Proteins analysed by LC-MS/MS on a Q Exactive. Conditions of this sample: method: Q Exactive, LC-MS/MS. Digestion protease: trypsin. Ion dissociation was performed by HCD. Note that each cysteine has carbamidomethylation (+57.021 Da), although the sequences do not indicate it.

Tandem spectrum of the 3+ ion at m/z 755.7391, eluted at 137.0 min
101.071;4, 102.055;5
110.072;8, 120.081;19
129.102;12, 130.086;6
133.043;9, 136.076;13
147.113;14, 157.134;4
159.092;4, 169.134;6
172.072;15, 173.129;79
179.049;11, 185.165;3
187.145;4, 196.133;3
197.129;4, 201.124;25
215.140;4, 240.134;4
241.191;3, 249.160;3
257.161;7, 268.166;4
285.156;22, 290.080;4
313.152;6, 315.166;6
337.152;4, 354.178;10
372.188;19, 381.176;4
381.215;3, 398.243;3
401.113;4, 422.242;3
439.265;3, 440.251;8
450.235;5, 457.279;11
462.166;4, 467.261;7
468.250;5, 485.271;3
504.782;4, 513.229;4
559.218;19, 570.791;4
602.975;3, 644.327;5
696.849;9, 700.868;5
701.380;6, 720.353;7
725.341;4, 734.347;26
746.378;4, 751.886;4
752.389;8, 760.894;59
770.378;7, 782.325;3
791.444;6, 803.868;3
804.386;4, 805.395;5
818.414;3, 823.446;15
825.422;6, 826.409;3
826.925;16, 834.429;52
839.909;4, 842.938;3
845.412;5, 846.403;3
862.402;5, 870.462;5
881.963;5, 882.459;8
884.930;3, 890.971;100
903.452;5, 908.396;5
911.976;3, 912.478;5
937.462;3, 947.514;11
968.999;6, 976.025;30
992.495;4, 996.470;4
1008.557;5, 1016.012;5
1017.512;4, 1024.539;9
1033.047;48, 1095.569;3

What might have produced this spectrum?
1. SINGILFPGGSVDLRRSDYAK	confident, 99%

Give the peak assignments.
120.081 imm F | 129.102 y_1-H2O | 130.086 y_1-NH3 | 136.076 imm Y | 147.113 y_1 | 172.072 int(NG) | 173.129 a_2 | 201.124 b_2 | 285.156 int(ING) | 315.166 b_3 | 354.178 b_4-H2O | 372.188 b_4 | 381.215 y_3 | 457.279 a_5 | 467.261 b_5-H2O | 468.250 b_5-NH3 | 485.271 b_5 | 504.782 y_8 2+ | 513.229 int(PGGSVD) | 751.886 y_14-H2O 2+ | 760.894 y_14 2+ | 825.422 y_15-H2O 2+ | 834.429 y_15 2+ | 881.963 y_16-H2O 2+ | 882.459 y_16-H2O 2+ isotope | 890.971 y_16 2+ | 947.514 y_17 2+ | 976.025 y_18 2+ | 1008.557 y_8 | 1016.012 b_19-NH3 2+ | 1024.539 b_19 2+ | 1033.047 y_19 2+

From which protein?
Gamma-glutamyl hydrolase (GGH, Q92820), residues 89 to 109.

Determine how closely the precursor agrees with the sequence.
The theoretical m/z is 755.7377, which gives an error of +1.8 ppm.

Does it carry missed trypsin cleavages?
2 missed, following R15 and R16.